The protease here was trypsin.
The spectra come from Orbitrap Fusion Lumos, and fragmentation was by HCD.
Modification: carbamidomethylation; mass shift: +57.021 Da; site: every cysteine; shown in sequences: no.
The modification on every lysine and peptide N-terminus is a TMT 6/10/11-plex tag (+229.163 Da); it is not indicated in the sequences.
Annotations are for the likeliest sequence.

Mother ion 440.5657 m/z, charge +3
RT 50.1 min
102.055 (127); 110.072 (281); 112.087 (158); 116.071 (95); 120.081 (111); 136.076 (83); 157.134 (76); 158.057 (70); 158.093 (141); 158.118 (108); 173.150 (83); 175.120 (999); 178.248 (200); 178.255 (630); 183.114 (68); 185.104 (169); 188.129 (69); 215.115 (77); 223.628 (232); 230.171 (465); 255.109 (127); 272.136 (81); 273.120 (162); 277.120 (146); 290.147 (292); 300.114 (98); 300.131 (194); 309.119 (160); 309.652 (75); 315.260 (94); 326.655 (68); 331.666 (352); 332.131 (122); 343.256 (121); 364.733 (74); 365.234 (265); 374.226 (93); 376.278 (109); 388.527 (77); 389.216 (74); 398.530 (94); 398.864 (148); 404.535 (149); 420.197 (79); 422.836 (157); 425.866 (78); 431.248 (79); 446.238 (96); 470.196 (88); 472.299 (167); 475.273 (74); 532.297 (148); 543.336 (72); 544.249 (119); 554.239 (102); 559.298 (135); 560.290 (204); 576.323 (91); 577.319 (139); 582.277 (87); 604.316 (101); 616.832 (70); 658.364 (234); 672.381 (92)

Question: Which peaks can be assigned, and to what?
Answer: {"175.120": "y1 +R", "290.147": "y2 +D", "223.628": "y3^2 +R", "331.666": "y5^2 +TD", "343.256": "b1 +I", "472.299": "b2 +E", "543.336": "b3 +A", "658.364": "b4 +D", "158.093": "y1-NH3", "272.136": "y2-H2O", "273.120": "y2-NH3", "215.115": "y3-NH3^2", "544.249": "y4-NH3", "315.260": "a1", "102.055": "E immonium", "112.087": "R-NH3 immonium", "230.171": "cleaved tag"}

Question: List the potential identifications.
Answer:
1. IEADTDRDR, probability 99%